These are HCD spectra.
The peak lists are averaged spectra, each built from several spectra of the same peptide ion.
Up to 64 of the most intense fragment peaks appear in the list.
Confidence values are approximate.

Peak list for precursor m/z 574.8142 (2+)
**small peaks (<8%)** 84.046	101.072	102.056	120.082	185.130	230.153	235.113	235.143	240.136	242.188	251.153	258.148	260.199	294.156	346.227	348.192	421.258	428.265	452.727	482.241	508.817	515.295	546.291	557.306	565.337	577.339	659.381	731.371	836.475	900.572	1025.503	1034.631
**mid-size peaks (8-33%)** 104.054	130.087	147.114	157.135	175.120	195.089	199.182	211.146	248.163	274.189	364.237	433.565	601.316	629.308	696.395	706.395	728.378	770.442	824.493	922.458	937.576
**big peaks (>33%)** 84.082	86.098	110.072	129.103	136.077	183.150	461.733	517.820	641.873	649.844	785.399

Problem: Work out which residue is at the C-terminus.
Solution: Arginine, i.e. R.

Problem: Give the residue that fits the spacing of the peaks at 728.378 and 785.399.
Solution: The gap is 57.021, which matches glycine (G), residue mass 57.021.

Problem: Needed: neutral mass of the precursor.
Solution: Computed: 1147.614 Da. Method: (m/z − 1.00728) × 2.

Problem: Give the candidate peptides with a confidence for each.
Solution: LIHGVFGYSR
Conf.: 0.99
Next best: none

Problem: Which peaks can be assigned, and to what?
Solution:
- 86.098: immonium L/I
- 461.733: y8²⁺
- 110.072: immonium H
- 785.399: y7
- 136.077: immonium Y
- 629.308: y5
- 175.120: y1
- 922.458: y8
- 199.182: a2
- 195.089: internal-HG
- 364.237: b3
- 728.378: y6
- 120.082: immonium F
- 346.227: b3-H2O
- 294.156: internal-HGV
- 482.241: y4
- 452.727: y8-H2O²⁺
- 421.258: b4
- 251.153: internal-IH

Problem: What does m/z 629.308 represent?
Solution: m/z 629.308, ion y5, the last 5 residues (FGYSR), charge 1+.

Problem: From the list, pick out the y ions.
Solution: y1, y4, y5, y6, y7 and y8.